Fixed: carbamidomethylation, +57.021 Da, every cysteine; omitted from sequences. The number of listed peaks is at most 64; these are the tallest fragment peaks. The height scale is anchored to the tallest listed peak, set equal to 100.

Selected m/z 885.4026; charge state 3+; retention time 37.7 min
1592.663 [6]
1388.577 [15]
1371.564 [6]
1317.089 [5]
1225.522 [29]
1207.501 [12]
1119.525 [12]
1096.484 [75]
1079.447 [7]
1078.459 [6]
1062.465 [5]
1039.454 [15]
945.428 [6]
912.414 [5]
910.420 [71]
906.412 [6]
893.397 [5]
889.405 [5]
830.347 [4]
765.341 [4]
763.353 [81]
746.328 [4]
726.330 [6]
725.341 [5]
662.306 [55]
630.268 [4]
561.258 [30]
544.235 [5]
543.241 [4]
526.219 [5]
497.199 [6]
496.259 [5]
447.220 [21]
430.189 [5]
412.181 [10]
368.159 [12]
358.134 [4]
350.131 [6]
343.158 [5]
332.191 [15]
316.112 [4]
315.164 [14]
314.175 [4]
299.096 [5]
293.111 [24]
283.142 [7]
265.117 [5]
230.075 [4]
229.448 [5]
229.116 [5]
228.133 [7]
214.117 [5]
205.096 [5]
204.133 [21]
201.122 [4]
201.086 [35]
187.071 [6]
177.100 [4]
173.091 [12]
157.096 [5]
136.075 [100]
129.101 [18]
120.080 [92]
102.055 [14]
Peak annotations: 136.075 [immonium Y] | 120.080 [immonium F] | 763.353 [y7] | 1096.484 [y10] | 910.420 [y8] | 662.306 [y6] | 201.086 [b2] | 561.258 [y5] | 1225.522 [y11] | 293.111 [internal-YE] | 447.220 [y4] | 204.133 [y2] | 129.101 [y1-H2O] | 1039.454 [y9] | 332.191 [y3] | 1388.577 [y12] | 315.164 [y3-NH3] | 102.055 [immonium E] | 368.159 [internal-GFY] | 1119.525 [b11] | 1207.501 [y11-H2O] | 173.091 [a2] | 1079.447 [y10-NH3] | 228.133 [internal-IN] | 1592.663 [y14] | 1078.459 [y10-H2O] | 497.199 [internal-GFYE] | 906.412 [b8] | 187.071 [internal-EG] | 945.428 [b9-H2O] | 350.131 [internal-YEG] | 1371.564 [y12-NH3] | 726.330 [b7-NH3] | 214.117 [internal-GVG] | 526.219 [b5-NH3] | 157.096 [internal-GV] | 265.117 [internal-YE-CO] | 343.158 [internal-IND] | 893.397 [y8-NH3] | 725.341 [b7-H2O] | 430.189 [y4-NH3] | 544.235 [y5-NH3] | 205.096 [internal-GF] | 177.100 [internal-GF-CO] | 316.112 [internal-EGE] | 543.241 [b5] | 201.122 [internal-SL] | 230.075 [internal-ND] | 630.268 [b6] | 746.328 [y7-NH3] | 358.134 [internal-NDQ]
Possible peptides: {"AEINDSLYGVGFYEGEFTTNDQGK": "near certain"}
Formula: C117H168N28O43 | Monoisotopic mass: 2653.1820 Da | Precursor error: +1.5 ppm | Share of listed intensity explained: 93% | Bonds covered: 17 of 23

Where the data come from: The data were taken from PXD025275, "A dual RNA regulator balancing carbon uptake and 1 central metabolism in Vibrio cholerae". Sample source (organism): Vibrio cholerae O1 biovar El Tor str. N16961. Sample details: material: cell lysate immunoprecipitate; genotype: wild type with SPA-tagged vcdP over-expression plasmid; treatment: anti-FLAG pull-down; medium: LB; time: mid-log phase. The digesting enzyme was trypsin. Spectra were recorded on Q Exactive Plus using HCD fragmentation.